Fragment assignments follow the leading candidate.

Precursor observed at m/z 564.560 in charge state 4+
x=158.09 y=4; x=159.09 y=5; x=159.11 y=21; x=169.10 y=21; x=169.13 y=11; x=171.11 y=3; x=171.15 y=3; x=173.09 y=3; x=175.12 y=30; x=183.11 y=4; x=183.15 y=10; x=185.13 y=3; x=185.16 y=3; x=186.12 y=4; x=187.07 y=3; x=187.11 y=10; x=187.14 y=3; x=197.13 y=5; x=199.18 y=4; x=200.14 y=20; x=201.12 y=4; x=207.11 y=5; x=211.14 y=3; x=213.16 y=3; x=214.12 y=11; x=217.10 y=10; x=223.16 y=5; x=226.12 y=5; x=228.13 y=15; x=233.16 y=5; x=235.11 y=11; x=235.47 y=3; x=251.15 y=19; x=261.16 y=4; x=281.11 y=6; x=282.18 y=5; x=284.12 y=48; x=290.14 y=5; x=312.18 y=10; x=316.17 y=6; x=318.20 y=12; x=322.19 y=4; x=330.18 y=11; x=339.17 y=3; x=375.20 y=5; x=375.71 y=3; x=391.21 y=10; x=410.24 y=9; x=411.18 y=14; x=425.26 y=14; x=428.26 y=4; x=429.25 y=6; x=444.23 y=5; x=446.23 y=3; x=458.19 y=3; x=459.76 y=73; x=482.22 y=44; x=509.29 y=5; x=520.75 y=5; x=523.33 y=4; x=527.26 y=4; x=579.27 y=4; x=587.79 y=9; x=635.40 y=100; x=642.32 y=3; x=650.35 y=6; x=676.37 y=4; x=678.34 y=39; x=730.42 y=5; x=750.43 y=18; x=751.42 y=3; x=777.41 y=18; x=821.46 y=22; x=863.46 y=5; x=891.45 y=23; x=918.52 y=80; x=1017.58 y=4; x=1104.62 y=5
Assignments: 175.12 (y1 +R), 312.18 (y2 +H), 425.26 (y3 +L), 635.40 (y5 +PI), 318.20 (y5(2+)), 750.43 (y6 +D), 375.71 (y6(2+)), 821.46 (y7 +A), 918.52 (y8 +P), 459.76 (y8(2+)), 1017.58 (y9 +V), 509.29 (y9(2+)), 1104.62 (y10 +S), 251.15 (b2 +LH), 411.18 (b3 +C(+57.02)), 482.22 (b4 +A), 579.27 (b5 +P), 290.14 (b5(2+)), 678.34 (b6 +V), 777.41 (b7 +V), 891.45 (b8 +N), 446.23 (b8(2+)), 158.09 (y1-17), 223.16 (a2), 650.35 (a6), 863.46 (a8), 159.11 (internal SV-28), 169.10 (internal AP), 169.13 (internal PV-28), 183.15 (internal PI-28), 186.12 (internal VN-28), 187.07 (internal AD), 187.11 (internal SV), 197.13 (internal PV), 200.14 (internal NL-28), 207.11 (internal FS-28), 211.14 (internal PI), 214.12 (internal VN), 217.10 (internal FS-18), 228.13 (internal NL), 233.16 (internal LF-28), 235.11 (internal FS), 261.16 (internal LF), 284.12 (internal PAD), 375.20 (internal NLF), 410.24 (internal PVVN), 523.33 (internal PVVNL)
Likeliest peptide: LHC(+57.02)APVVNLFSVPADPILHR (99%)
Mods: carbamidomethylation on C3 | Molecular formula: C103H163N29O26S | Calculated mass: 2254.2045 Da | Cleavages seen: 16 of 19 | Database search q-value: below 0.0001 | Protein match: ImpG/VasA (MXAN_4811, Q1D301) | Taxon: Myxococcus xanthus | Measured neutral mass: 2254.211 Da

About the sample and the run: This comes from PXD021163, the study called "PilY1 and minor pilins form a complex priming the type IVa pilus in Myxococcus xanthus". The sample derives from Myxococcus xanthus DK 1622. Sample details: strain: DK1622 derivative. The protein sample was treated with trypsin for digestion. The peptides were measured on Q Exactive.